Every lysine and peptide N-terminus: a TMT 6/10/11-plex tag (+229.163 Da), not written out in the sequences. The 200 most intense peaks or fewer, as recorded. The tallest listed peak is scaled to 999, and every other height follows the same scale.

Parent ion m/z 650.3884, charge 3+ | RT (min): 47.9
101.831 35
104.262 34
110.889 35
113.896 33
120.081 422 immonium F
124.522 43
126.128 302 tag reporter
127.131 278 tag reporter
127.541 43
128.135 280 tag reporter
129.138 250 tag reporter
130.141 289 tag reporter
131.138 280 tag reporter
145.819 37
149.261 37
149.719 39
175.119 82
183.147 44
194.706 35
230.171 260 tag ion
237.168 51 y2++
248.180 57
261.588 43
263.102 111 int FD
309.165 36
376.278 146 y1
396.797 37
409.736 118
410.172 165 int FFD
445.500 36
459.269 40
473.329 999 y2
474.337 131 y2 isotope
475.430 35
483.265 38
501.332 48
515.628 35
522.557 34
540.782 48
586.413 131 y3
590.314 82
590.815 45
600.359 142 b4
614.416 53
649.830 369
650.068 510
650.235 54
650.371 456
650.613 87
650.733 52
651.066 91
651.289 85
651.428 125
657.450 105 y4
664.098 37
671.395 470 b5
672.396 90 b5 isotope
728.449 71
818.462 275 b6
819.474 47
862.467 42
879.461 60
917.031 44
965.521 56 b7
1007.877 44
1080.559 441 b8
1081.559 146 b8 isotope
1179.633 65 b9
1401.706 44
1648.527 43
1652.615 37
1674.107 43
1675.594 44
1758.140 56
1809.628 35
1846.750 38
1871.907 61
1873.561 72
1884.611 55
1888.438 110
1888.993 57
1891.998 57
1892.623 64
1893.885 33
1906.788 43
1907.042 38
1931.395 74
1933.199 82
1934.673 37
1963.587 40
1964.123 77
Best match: EGALAFFDVLAIPK
Chance of being right: 90%
Also possible: none in contention
Modifications: only the fixed ones
Calculated mass: 1948.1439 Da
Mass error: -0.3 ppm
Explained intensity: 56%
Bond coverage: 10 of 13
Residues the ladder does not order: E1-L4

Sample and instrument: The enzyme used for digestion was trypsin. MS/MS fragmentation: HCD.